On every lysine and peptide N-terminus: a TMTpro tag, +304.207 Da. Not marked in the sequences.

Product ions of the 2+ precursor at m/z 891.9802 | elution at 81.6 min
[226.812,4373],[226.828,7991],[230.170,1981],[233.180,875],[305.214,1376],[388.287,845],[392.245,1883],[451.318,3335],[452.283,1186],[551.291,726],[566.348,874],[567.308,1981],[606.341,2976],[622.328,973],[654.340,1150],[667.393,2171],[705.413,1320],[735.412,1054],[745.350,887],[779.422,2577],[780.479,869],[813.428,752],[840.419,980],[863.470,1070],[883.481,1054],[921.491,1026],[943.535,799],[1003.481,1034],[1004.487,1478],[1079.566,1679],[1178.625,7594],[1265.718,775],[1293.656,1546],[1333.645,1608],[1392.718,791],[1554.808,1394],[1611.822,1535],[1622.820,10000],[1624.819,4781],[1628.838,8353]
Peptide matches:
#1 FDSWYLTDK [99%]
Elemental formula: C72[13C]14H125N13[15N]4O23; Monoisotopic mass: 1781.9485 Da; Precursor error: -1.5 ppm; From protein: Protein phosphatase (Bd0397, Q6MQR3); Neutral mass: 1781.946 Da
Ion assignments: 451.318 is y1; 566.348 is y2; 667.393 is y3; 780.479 is y4; 943.535 is y5; 452.283 is b1; 567.308 is b2; 654.340 is b3; 840.419 is b4; 1003.481 is b5; 305.214 is whole tag
Likely co-fragmented peptide: SVDVGTWIAGVGYR/2 at m/z 892.49, with 551.291 is y5; 606.341 is b3; 622.328 is y6; 705.413 is b4; 735.412 is y7; 921.491 is y8; 1079.566 is y10; 1178.625 is y11; 1293.656 is y12; 1392.718 is y13

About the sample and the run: The analysed material came from Bdellovibrio bacteriovorus HD100. Experimental condition: strain: HD100 and K-12 MG1655; material: cell pellet; genotype: wild type; medium: Ca/HEPES buffer. Digestion of the proteins employed trypsin. The mass spectrometer used for acquisition was Orbitrap Fusion Lumos.